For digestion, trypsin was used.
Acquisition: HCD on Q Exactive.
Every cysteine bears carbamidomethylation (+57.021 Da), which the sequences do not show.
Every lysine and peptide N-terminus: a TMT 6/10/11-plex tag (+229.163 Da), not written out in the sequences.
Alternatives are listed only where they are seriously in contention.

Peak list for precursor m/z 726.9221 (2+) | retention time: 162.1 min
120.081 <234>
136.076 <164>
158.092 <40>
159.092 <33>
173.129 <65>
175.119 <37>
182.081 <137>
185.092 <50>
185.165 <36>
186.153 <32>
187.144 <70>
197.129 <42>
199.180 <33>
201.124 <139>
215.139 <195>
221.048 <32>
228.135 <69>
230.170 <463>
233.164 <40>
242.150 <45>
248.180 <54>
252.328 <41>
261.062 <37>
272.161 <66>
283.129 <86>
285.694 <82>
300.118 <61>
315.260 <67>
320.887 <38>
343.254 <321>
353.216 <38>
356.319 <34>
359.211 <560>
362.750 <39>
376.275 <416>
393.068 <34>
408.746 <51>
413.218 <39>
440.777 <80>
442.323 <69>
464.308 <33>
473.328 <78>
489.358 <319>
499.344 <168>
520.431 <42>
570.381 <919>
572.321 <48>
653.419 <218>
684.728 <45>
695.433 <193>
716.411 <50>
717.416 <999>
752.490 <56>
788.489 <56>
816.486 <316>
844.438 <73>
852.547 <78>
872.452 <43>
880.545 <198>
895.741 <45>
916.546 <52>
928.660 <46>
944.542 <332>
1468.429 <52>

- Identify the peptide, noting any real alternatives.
  IVGAM[+15.9949]VQIITY
Match confidence: 0.99
Also possible: n/a

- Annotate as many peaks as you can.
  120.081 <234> unknown
136.076 <164> immonium Y
158.092 <40> unknown
159.092 <33> unknown
173.129 <65> unknown
175.119 <37> unknown
182.081 <137> y1+
185.092 <50> unknown
185.165 <36> unknown
186.153 <32> unknown
187.144 <70> internal IT-CO
197.129 <42> internal IT-H2O
199.180 <33> unknown
201.124 <139> unknown
215.139 <195> internal IT
221.048 <32> unknown
228.135 <69> internal VQ
230.170 <463> cleaved tag
233.164 <40> unknown
242.150 <45> internal QI
248.180 <54> unknown
252.328 <41> unknown
261.062 <37> unknown
272.161 <66> unknown
283.129 <86> y2+
285.694 <82> unknown
300.118 <61> unknown
315.260 <67> a1+
320.887 <38> unknown
343.254 <321> b1+
353.216 <38> unknown
356.319 <34> unknown
359.211 <560> unknown
362.750 <39> unknown
376.275 <416> unknown
393.068 <34> unknown
408.746 <51> unknown
413.218 <39> unknown
440.777 <80> unknown
442.323 <69> b2+
464.308 <33> unknown
473.328 <78> unknown
489.358 <319> unknown
499.344 <168> b3+
520.431 <42> unknown
570.381 <919> b4+
572.321 <48> unknown
653.419 <218> b5-CH4SO+
684.728 <45> unknown
695.433 <193> unknown
716.411 <50> unknown
717.416 <999> b5+
752.490 <56> b6-CH4SO+
788.489 <56> a6+
816.486 <316> b6+
844.438 <73> unknown
852.547 <78> unknown
872.452 <43> unknown
880.545 <198> b7-CH4SO+
895.741 <45> unknown
916.546 <52> a7+
928.660 <46> unknown
944.542 <332> b7+
1468.429 <52> unknown

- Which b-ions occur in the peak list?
  b1, b2, b3, b4, b5, b6 and b7.

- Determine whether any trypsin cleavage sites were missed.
  Count: 0.

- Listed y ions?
  y1 and y2.